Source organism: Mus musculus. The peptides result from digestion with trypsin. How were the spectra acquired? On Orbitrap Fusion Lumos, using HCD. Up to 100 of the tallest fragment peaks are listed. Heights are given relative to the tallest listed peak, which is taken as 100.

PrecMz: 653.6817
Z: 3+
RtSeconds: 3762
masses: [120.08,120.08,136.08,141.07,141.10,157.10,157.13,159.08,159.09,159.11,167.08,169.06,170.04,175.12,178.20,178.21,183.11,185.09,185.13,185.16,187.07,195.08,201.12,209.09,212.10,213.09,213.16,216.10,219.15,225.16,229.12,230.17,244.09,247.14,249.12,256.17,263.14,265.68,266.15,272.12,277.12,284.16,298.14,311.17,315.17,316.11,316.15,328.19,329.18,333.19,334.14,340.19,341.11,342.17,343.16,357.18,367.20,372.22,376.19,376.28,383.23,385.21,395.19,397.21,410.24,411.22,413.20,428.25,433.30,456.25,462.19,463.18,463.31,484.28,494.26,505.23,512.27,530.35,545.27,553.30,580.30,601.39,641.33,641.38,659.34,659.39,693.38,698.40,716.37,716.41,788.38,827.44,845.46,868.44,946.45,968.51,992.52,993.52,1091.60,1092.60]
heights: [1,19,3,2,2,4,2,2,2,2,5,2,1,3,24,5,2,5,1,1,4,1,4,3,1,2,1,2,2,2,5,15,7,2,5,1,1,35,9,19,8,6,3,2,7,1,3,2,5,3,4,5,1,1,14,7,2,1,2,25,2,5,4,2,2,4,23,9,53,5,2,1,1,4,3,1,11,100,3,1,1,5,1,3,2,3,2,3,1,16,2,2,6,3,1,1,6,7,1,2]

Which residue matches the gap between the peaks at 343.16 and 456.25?
A residue mass of 113.08, that of leucine or isoleucine (L/I), matches the observed gap of 113.09.

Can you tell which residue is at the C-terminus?
K, lysine.

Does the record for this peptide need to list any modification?
Yes. To report: a TMT 6/10/11-plex tag on K17.

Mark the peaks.
y1 +K(tmt) 376.28 | y2 +G 433.30 | y3 +P 530.35 | y3++ 265.68 | y4 +E 659.39 | y5 +G 716.41 | y6 +E 845.46 | y7 +F 992.52 | y8 +V 1091.60 | b2 +VG 157.10 | b3 +D 272.12 | b4 +A 343.16 | b5 +I 456.25 | b6 +P 553.30 | b9 +SVE 868.44 | y4-H2O 641.38 | y5-H2O 698.40 | y6-H2O 827.44 | a4 315.17 | a5 428.25 | internal-AI-CO 157.13 | internal-DA-CO 159.08 | internal-PS-H2O 167.08 | internal-PS 185.09 | internal-AI 185.13 | internal-DA 187.07 | internal-VE-CO 201.12 | internal-VF-CO 219.15 | internal-VE 229.12 | internal-GDA 244.09 | internal-VF 247.14 | internal-FE-CO 249.12 | internal-PSV-H2O 266.15 | internal-FE 277.12 | internal-PSV 284.16 | internal-SVE-H2O 298.14 | internal-EGE 316.11 | internal-SVE 316.15 | internal-VEV 328.19 | internal-FEG 334.14 | internal-GDAI 357.18 | internal-EVF 376.19 | internal-DAIP 397.21 | internal-PSVE 413.20 | internal-FEGE 463.18 | internal-EVFE 505.23 | internal-PSVEV 512.27 | internal-PSVEVF 659.34 | imm F 120.08 | tag ion 230.17 | y7 isotope 993.52

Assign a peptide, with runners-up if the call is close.
VGDAIPSVEVFEGEPGK(tmt) (confidence 99%)

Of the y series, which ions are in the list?
y1, y2, y3, y4, y5, y6, y7 and y8.

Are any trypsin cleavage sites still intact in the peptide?
None present.

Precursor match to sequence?
By calculation the m/z is 653.6806, which means an error of +1.7 ppm.

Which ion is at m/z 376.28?
m/z 376.28 corresponds to y1, i.e. the last residue (K), charge 1+.